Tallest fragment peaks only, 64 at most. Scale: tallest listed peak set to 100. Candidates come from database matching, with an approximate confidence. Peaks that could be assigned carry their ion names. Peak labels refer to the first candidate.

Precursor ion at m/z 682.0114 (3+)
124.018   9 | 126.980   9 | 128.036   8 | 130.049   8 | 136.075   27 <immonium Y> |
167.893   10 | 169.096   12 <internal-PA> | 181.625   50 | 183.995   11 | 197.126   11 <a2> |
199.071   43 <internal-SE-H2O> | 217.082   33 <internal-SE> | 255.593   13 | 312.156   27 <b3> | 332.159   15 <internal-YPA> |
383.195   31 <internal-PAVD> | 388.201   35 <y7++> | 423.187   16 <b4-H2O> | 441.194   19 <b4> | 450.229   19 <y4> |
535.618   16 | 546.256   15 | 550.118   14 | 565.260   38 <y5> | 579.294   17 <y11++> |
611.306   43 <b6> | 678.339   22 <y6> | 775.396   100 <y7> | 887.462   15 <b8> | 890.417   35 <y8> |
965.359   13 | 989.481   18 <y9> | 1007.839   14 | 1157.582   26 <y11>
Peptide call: (pyro)-QISELGIYPAVDPLDSTSR - firm
Modifications: cyclisation to pyroglutamate on the N-terminus
Elemental formula: C90H142N22O32
Theoretical neutral mass: 2043.0161 Da
Intensity explained: 76%
Bonds covered: 10 of 18
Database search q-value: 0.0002

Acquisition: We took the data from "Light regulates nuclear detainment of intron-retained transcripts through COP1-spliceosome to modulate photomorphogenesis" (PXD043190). Derived from Arabidopsis thaliana. Sample conditions: genotype: DCS3 overexpression (HA tag); treatment: immunoprecipitation bait DCS3 (HA tag). The sample was digested using trypsin. The fragmentation method was HCD, and the measurements were made on Orbitrap Fusion.